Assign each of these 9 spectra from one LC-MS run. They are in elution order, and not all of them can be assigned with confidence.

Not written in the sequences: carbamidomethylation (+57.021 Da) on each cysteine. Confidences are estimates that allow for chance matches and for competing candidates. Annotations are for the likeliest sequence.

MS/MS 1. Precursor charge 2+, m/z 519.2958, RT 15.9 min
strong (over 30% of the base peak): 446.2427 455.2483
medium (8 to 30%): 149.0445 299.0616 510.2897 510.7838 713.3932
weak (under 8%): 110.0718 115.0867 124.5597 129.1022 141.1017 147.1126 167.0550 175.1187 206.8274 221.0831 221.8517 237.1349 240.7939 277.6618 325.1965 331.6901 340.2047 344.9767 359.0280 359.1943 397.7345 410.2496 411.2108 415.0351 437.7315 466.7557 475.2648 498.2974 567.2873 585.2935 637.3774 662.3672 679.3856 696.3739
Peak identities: nothing assigned
Top hit: no confident match

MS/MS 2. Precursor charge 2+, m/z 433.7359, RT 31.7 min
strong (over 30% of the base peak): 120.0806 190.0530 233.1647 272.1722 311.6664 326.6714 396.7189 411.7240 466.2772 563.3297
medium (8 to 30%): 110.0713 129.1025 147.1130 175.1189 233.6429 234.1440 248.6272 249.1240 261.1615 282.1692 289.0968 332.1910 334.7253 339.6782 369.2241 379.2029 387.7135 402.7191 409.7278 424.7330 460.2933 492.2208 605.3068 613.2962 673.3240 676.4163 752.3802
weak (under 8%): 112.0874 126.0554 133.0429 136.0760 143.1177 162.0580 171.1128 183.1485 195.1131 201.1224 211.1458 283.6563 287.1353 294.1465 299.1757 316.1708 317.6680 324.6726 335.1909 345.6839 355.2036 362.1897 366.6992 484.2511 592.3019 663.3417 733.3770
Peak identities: y1 = 147.1130, y3 = 332.1910, y4 = 492.2208, y5 = 605.3068, y6 = 752.3802, b2 = 261.1615, y1-H2O = 129.1025, a2 = 233.1647, imm F = 120.0806, imm C(cam) = 133.0429
Top hit: IFLCQGK picked at isotope +1
How sure: 80%
Alternatives: none

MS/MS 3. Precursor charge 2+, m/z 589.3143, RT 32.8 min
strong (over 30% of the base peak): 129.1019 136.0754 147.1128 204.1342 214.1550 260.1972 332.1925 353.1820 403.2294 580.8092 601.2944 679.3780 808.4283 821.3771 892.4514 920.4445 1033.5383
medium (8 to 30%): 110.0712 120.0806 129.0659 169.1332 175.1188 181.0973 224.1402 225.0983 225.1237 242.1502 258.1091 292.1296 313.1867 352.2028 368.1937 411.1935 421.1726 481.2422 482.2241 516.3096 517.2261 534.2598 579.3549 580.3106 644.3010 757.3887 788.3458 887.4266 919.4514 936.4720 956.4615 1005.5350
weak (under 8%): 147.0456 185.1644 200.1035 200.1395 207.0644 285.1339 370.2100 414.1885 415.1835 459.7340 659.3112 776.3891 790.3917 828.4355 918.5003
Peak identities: y1 = 147.1128, y2 = 204.1342, y3 = 332.1925, y4 = 403.2294, y5 = 516.3096, y6 = 679.3780, y8 = 936.4720, b2 = 242.1502, b3 = 370.2100, y1-H2O = 129.1019, y8-NH3 = 919.4514, y8-H2O++ = 459.7340, b2-H2O = 224.1402, b2-NH3 = 225.1237, b3-NH3 = 353.1820, b4-H2O = 481.2422, b4-NH3 = 482.2241, b5-H2O = 644.3010, b6-H2O = 757.3887, a2 = 214.1550, precursor-H2O++ = 580.3106, internal-AQ = 200.1035, internal-QE = 258.1091, internal-LAQ = 313.1867, internal-QEY = 421.1726, internal-LQEY = 534.2598, imm Y = 136.0754
Top hit: QLQEYLAQGK
How sure: 99%
Alternatives: none
Calculated mass: 1176.6139 Da

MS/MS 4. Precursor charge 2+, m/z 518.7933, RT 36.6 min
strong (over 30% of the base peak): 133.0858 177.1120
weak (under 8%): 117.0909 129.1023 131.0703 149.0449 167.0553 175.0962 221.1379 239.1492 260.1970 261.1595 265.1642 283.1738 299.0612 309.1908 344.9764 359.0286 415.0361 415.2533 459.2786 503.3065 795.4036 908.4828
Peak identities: y7 = 795.4036, y8 = 908.4828
Top hit: KLFSELGSR
How sure: 90%
Alternatives: none
Calculated mass: 1035.5713 Da

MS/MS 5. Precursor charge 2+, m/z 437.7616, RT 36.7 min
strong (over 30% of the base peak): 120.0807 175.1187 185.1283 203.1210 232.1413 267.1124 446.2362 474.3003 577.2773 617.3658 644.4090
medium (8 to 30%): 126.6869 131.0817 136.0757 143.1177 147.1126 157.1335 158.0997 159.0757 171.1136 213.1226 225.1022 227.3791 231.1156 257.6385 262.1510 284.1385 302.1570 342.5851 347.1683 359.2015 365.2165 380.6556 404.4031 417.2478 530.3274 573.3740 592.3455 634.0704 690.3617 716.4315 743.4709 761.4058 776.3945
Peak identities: y1 = 175.1187, y2 = 262.1510, y4 = 474.3003, y5 = 573.3740, y6 = 644.4090, y7 = 743.4709, b2 = 231.1156, b3 = 302.1570, b3-H2O = 284.1385, a2 = 203.1210
Top hit: MVAVLVSR
How sure: 99%
Alternatives: none
Calculated mass: 873.5106 Da

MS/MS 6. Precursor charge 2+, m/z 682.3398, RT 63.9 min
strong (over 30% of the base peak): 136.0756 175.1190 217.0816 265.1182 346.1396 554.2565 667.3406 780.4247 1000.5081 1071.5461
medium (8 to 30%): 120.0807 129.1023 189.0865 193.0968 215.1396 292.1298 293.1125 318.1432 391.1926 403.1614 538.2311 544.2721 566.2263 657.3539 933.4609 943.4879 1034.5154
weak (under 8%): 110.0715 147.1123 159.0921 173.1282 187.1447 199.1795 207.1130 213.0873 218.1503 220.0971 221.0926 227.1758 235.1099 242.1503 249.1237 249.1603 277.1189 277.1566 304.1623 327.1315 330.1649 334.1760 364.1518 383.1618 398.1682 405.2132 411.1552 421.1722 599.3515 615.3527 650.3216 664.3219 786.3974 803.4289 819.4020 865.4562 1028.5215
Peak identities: nothing assigned
Top hit: unassigned
A peptide near this m/z would explain some peaks: EYAGYLLYSER [z=2] - y1 = 175.1190, b2 = 293.1125, y2 = 304.1623, b3 = 364.1518, y3 = 391.1926, b4 = 421.1722, y4 = 554.2565, y5 = 667.3406, y6 = 780.4247, y7 = 943.4879, y8 = 1000.5081, y9 = 1071.5461

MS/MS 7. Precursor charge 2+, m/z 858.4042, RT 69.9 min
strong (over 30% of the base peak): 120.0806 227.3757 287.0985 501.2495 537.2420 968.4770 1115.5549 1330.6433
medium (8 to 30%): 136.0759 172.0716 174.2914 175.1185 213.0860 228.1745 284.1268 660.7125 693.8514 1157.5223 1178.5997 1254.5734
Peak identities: y1 = 175.1185, y8 = 968.4770, y9 = 1115.5549, y11 = 1330.6433, b2 = 172.0716, b3 = 287.0985, imm F = 120.0806, imm Y = 136.0759
Top hit: NGDVSQFPYVEFTGR
How sure: 90%
Alternatives: none
Calculated mass: 1714.7951 Da

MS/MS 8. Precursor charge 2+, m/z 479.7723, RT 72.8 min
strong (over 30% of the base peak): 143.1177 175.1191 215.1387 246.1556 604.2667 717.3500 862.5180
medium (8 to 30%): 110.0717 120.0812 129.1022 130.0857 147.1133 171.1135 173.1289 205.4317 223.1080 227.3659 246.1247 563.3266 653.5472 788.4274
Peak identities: nothing assigned
Top hit: unassigned

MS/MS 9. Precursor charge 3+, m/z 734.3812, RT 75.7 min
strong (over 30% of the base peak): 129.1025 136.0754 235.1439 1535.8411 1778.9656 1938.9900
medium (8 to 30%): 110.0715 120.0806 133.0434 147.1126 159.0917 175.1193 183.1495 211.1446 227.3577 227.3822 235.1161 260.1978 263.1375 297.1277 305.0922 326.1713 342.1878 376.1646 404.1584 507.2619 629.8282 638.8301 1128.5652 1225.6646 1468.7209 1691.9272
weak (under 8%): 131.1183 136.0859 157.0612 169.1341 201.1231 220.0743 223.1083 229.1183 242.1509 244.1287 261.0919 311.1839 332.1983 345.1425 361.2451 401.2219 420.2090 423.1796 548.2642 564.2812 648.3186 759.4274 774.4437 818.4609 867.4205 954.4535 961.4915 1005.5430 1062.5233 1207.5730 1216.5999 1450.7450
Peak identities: y1 = 147.1126, y2 = 260.1978, y3 = 361.2451, y11 = 1225.6646, y14 = 1535.8411, y16 = 1691.9272, y17 = 1778.9656, y18 = 1938.9900, b2 = 263.1375, y1-H2O = 129.1025, y14-H2O++ = 759.4274, y18-NH3++ = 961.4915, a2 = 235.1439, internal-SGV = 244.1287, internal-CSG = 305.0922, internal-PGR = 311.1839, internal-VCSG = 404.1584, imm C(cam) = 133.0434, imm Y = 136.0754
Top hit: YVCSGVPGRPPGLEEELTLK
How sure: 90%
Alternatives: none
Calculated mass: 2200.1198 Da

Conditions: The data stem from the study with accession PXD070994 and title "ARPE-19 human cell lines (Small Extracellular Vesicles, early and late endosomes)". Organism(s): Homo sapiens. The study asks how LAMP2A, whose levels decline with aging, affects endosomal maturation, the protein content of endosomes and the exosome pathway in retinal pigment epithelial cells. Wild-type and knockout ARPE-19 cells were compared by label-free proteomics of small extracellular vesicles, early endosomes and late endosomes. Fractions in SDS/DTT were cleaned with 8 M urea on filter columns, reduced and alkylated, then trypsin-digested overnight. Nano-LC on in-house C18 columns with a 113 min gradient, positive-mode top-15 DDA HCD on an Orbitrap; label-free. Proteolysis was carried out with trypsin. Mass spectrometer used: Q Exactive HF.